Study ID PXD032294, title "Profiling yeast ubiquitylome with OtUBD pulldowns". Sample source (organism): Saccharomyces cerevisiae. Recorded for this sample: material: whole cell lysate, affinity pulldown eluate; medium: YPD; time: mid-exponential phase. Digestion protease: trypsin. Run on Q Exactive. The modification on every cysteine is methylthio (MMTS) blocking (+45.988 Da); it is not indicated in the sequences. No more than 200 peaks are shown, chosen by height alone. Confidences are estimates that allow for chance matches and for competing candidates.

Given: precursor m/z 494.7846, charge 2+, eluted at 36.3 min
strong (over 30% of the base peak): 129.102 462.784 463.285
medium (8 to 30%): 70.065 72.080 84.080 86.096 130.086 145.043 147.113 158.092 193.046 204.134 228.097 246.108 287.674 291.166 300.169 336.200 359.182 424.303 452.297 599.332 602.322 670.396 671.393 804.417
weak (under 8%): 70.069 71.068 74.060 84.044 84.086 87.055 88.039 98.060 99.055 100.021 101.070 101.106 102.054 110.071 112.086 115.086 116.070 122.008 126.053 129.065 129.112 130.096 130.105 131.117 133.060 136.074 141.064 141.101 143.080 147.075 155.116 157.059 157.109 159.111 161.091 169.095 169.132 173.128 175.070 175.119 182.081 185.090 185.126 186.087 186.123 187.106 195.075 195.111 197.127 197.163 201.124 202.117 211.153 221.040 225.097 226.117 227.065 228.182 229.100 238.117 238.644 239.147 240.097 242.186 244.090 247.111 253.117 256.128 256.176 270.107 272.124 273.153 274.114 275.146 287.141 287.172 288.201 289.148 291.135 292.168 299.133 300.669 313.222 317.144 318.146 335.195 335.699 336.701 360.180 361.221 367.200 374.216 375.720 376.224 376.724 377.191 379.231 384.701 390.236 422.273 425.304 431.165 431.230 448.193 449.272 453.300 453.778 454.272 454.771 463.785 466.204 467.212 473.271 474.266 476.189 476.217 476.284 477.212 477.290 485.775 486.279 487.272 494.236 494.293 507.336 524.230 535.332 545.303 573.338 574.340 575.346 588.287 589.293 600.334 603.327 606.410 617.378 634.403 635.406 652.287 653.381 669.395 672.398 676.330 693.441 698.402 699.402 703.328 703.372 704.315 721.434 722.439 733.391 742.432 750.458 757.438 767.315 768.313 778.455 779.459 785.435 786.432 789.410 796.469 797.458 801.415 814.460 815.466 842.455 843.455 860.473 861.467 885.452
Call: RVPVM(+15.99)VSGK, probability 99%
Chemical formula: C42H77N13O12S
Calculated mass: 987.5535 Da
Explained intensity: 52%
Cleavages seen: 6 of 8
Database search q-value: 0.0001
From protein: DNA-directed RNA polymerase I subunit RPA190 (RPA190, P10964)
Location: 956-964
Order taken from the database: R1-V2, P3-V4
Annotated peaks:
- 462.784: precursor-CH4SO²⁺
- 463.285: precursor-CH4SO²⁺ 13C
- 129.102: y1-H2O
- 291.166: y3
- 84.080: imm(K-NH3)
- 204.134: y2
- 147.113: y1
- 336.200: b3-NH3
- 452.297: b4
- 599.332: b5
- 300.169: b5²⁺
- 70.065: imm(P)
- 72.080: imm(V)
- 424.303: a4
- 130.086: y1-NH3
- 721.434: b7-CH4SO
- 535.332: b5-CH4SO
- 634.403: b6-CH4SO
- 186.123: y2-H2O
- 785.435: b7
- 778.455: b8-CH4SO
- 698.402: b6
- 390.236: y4
- 256.176: b2
- 842.455: b8
- 228.182: a2
- 733.391: y7
- 300.669: b5²⁺ 13C
- 485.775: precursor-H2O²⁺
- 669.395: y7-CH4SO
- 786.432: b7 13C
- 473.271: y5-CH4SO
- 463.785: precursor-CH4SO²⁺ 13C2
- 101.106: imm(K)
- 779.459: b8-CH4SO 13C
- 600.334: b5 13C
- 757.438: a7
- 239.147: b2-NH3
- 722.439: b7-CH4SO 13C
- 273.153: y3-H2O
- 187.106: y2-NH3
- 843.455: b8 13C
- 635.406: b6-CH4SO 13C
- 699.402: b6 13C
- 292.168: y3 13C
- 425.304: a4 13C
- 453.300: b4 13C
- 129.112: a1
- 112.086: imm(R-NH3)
- 814.460: a8
- 367.200: y7²⁺
- 71.068: imm(P) 13C
- 815.466: a8 13C
Likely co-fragmented peptide: NATTGAGELR (2+, m/z 495.25): y1 175.119, b2 186.087, y2 288.201, y4 474.266, y5 545.303, y6 602.322, y7 703.372, y8 804.417